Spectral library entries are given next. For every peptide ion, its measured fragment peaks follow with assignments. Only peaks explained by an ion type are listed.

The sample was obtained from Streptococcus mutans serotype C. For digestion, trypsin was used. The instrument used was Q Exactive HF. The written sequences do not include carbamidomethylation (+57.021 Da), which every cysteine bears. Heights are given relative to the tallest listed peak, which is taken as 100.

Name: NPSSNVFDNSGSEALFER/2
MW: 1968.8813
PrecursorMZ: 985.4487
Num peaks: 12
212.103 12 b2
564.317 9 y4
582.253 8 b6-NH3
635.347 11 y5
908.444 12 y8
995.464 22 y9
1109.512 37 y10
1224.536 45 y11
1371.625 100 y12
1470.666 14 y13
1584.701 13 y14
1671.718 13 y15
Confidence: very high

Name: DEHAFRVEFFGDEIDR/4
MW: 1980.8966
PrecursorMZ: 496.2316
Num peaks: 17
158.092 12 y1-NH3
175.119 100 y1
217.081 8 a2
273.118 9 y2-NH3
290.145 85 y2
382.135 28 b3
403.230 67 y3
453.169 8 b4
492.730 47 b8++
514.259 28 y4-H2O
532.275 41 y4
557.257 9 b9-H2O++
566.259 32 b9++
647.293 14 y5
984.447 38 b8
998.461 9 y8
1131.524 8 b9
Confidence: very high

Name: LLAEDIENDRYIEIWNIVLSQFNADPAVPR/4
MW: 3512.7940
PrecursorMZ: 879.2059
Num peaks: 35
243.134 2 IE internal
255.145 7 y2-NH3
270.169 4 y5++
272.172 45 y2
298.212 4 b3
301.129 13 WN internal
327.203 3 NIV internal
371.239 3 y3
414.215 11 IWN internal
442.276 4 y4
539.330 100 y5
542.283 4 b5
543.257 3 EIWN internal
654.356 13 y6
666.823 4 b11++
725.398 12 y7
787.889 18 b13++
839.434 21 y8
844.431 5 b14++
881.417 4 b8-NH3
937.477 3 b15++
985.985 3 b16-NH3++
986.505 28 y9
994.492 8 b16++
1051.028 6 b17++
1097.535 3 y10-NH3
1114.553 6 y10
1201.597 19 y11
1297.648 3 y12-NH3
1314.676 14 y12
1332.637 5 b11
1333.637 6 b11 13C
1445.728 9 b12
1574.776 16 b13
1687.853 20 b14
Confidence: very high